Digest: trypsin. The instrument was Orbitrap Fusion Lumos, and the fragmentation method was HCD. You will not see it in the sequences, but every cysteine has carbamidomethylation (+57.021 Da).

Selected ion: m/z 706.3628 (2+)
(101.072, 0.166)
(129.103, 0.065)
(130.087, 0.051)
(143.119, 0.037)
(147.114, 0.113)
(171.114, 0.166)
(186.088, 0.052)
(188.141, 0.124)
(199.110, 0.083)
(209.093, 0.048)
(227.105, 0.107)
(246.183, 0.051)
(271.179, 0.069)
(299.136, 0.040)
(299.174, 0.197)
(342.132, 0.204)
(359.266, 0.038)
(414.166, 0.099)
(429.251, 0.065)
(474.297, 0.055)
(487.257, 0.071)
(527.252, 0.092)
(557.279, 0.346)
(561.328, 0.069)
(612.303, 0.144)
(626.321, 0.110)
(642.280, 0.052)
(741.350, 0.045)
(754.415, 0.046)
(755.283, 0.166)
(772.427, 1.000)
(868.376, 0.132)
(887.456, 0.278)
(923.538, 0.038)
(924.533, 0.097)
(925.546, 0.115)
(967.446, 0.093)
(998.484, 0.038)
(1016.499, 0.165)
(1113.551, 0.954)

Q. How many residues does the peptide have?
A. Residues: 13.

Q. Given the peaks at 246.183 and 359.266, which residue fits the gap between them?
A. The gap comes to 113.083. The residue that fits is leucine or isoleucine (L/I), residue mass 113.084.

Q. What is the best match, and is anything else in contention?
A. LGQPEDPNSDLVK
Assignment confidence: firm
Alternatives: n/a

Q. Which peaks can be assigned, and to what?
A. 772.43 [y7]; 1113.55 [y10]; 557.28 [y10^2]; 887.46 [y8]; 342.13 [internal PED]; 299.17 [b3]; 171.11 [b2]; 101.07 [Imm-Q]; 1016.50 [y9]; 612.30 [y11-H2O^2]; 147.11 [y1]; 626.32 [internal PNSDLV]; 227.11 [internal PE]; 414.17 [internal DPNS]; 527.25 [internal PNSDL]; 199.11 [internal PE-CO]; 271.18 [a3]; 561.33 [y5]; 129.10 [y1-H2O]; 474.30 [y4]; 186.09 [internal GQ]; 246.18 [y2]; 130.09 [y1-NH3]; 209.09 [internal PE-H2O]; 754.42 [y7-H2O]; 299.14 [internal PNS]; 359.27 [y3]; 998.48 [y9-H2O]; 143.12 [a2]

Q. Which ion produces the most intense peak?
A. The peak at m/z 772.427 comes from y7, that is, the last 7 residues (PNSDLVK), charge 1+.

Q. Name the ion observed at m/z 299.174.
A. mz=299.174; ion=b3; description=the first 3 residues (LGQ), charge 1+

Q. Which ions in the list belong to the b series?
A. b2 and b3.

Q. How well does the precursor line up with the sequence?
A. The computed m/z is 706.3568; the error is therefore +8.5 ppm.